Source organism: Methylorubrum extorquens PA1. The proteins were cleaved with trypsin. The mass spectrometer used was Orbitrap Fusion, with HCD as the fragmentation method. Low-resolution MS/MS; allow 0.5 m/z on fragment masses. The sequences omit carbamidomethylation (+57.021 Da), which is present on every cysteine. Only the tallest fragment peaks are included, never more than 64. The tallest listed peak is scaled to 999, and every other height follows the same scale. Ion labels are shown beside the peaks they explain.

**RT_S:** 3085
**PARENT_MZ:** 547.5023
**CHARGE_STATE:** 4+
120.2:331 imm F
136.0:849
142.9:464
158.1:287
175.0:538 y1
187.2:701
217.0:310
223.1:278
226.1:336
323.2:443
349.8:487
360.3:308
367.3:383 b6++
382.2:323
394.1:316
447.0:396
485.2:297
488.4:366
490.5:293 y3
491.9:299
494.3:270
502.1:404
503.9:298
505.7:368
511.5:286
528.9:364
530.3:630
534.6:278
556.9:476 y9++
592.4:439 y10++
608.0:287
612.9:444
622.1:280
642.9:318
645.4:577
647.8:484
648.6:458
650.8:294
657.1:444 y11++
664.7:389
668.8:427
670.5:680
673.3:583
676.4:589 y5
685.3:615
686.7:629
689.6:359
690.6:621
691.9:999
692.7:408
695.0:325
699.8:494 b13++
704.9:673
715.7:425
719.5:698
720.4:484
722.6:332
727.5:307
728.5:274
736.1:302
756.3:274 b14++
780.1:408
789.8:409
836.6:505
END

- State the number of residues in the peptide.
  The peptide has 19 residues.

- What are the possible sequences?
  {"NAERFDAAEAEGHLGEWER": "high"}

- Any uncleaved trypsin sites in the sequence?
  Yes: after R4 (1 in all).

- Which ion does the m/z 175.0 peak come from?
  m/z 175.0 = y1; the last residue (R), charge 1+.

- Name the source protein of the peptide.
  Metal-dependent carboxypeptidase (TK0001_0063, A0A2N9AH30), residues 60 to 78.

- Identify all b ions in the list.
  b6, b13 and b14.